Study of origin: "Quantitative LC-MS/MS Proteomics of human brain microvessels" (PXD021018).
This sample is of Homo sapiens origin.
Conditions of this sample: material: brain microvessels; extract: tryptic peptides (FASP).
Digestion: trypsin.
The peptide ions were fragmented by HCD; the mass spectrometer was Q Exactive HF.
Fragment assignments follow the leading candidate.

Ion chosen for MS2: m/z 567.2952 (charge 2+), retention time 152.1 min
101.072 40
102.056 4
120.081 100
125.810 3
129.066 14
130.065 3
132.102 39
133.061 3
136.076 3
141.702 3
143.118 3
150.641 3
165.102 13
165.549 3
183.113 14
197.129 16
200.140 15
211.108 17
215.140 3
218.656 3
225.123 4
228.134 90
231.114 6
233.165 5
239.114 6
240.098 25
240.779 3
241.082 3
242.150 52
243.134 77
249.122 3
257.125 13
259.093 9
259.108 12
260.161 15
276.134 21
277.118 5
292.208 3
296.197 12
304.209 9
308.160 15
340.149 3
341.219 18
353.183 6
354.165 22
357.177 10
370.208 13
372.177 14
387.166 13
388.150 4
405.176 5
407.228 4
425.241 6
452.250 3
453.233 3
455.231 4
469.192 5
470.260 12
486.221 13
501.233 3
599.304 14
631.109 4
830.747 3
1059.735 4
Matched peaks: y1 +L at 132.10, y2 +Q at 260.16, b2 +LN at 228.13, b3 +L at 341.22, b4 +E at 470.26, b5 +E at 599.30, y2-H2O at 242.15, y2-NH3 at 243.13, y3-H2O at 370.21, b2-NH3 at 211.11, b4-H2O at 452.25, b4-NH3 at 453.23, a2 at 200.14, int(EE-H2O) at 241.08, int(EF-CO) at 249.12, int(QQ) at 257.13, int(EE) at 259.09, int(EF-H2O) at 259.11, int(FQ) at 276.13, int(EF) at 277.12, int(LEE-H2O) at 354.17, int(NLE) at 357.18, int(LEE) at 372.18, int(EFQ-H2O) at 387.17, int(EFQ) at 405.18, int(NLEE) at 486.22, imm Q at 101.07, imm E at 102.06, imm F at 120.08
Sequence: LNLEEFQQL (high)
Modified residues: none; Chemical formula: C51H80N12O17; Monoisotopic mass: 1132.5764 Da; Explained intensity: 75%; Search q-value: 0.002; Neutral mass: 1132.576 Da; Residues the ladder does not order: L1-N2, F6-Q7